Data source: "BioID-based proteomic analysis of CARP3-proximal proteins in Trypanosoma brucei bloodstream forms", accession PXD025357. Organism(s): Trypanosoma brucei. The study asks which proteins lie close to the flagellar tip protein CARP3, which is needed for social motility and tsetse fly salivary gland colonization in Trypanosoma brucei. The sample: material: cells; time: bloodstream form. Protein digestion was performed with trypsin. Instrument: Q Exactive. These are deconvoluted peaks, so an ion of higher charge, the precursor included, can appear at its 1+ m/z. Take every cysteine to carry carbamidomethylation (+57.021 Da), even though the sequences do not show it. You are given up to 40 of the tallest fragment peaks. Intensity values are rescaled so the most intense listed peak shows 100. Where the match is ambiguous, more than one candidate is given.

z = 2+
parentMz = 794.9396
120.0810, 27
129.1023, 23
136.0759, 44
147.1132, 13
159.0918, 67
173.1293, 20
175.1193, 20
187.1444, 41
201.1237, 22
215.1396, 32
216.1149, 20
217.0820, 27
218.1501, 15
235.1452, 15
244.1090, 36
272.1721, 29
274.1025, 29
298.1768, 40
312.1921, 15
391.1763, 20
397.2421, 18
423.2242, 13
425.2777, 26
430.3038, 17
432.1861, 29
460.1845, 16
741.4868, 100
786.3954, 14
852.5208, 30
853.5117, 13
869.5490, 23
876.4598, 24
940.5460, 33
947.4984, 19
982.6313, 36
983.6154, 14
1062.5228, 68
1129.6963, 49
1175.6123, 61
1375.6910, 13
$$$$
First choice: SEGWFIQPTIIVAK
Reliability: 99%
Calculated mass: 1587.8661 Da | Protein: Multifunctional fusion protein (Tb10.70.4280, Q38BS5) | Organism: Trypanosoma brucei | Order not fixed by the main ion series: S1-E2, P8-I10, I11-V12
Peaks accounted for:
741.4868: y7
159.0918: Imm-W
1129.6963: y10
187.1444: int TI-CO
244.1090: int GW
982.6313: y9
215.1396: int TI
852.5208: y8-NH3
274.1025: b3
432.1861: a4
217.0820: b2
120.0810: Imm-F
425.2777: int PTII
129.1023: y1-H2O
869.5490: y8
201.1237: y2-NH3
216.1149: int GW-CO
391.1763: int GWF
430.3038: y4
460.1845: b4
218.1501: y2
312.1921: int PTI
147.1132: y1